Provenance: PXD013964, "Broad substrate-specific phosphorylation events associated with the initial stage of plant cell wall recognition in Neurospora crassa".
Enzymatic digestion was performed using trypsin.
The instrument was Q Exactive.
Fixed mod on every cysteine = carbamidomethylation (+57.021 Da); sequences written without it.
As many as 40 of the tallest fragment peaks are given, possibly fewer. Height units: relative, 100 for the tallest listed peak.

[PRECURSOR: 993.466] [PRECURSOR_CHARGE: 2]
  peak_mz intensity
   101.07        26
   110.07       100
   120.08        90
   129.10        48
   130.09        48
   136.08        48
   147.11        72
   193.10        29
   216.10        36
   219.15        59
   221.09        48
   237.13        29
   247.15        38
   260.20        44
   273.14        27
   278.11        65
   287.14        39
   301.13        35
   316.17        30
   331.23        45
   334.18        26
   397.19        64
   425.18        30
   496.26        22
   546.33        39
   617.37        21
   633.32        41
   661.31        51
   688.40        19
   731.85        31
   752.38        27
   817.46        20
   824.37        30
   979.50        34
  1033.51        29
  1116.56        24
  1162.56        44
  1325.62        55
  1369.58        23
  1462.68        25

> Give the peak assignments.
immonium H 110.07, immonium F 120.08, y(1) 147.11, b(3) 278.11, a(4) 397.19, internal FV-CO 219.15, y(12) 1325.62, b(6) 661.31, immonium Y 136.08, y(1)-H2O 129.10, b(2) 221.09, y(1)-NH3 130.09, y(3) 331.23, y(11) 1162.56, y(2) 260.20, a(6) 633.32, y(5) 546.33, internal ASQ 287.14, internal FV 247.15, internal SQ 216.10, internal HY 301.13, y(13)^2 731.85, b(7) 824.37, b(4) 425.18, a(2) 193.10, y(10) 1033.51, internal VH 237.13, internal HY-CO 273.14, immonium Q 101.07, y(13) 1462.68, b(12) 1369.58, y(6) 617.37, y(8) 817.46, y(7) 688.40

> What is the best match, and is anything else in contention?
GYGFVHYETDEAASQAIK
Posterior probability: 99%

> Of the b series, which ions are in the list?
b2, b3, b4, b6, b7 and b12.

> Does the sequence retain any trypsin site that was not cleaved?
No missed sites.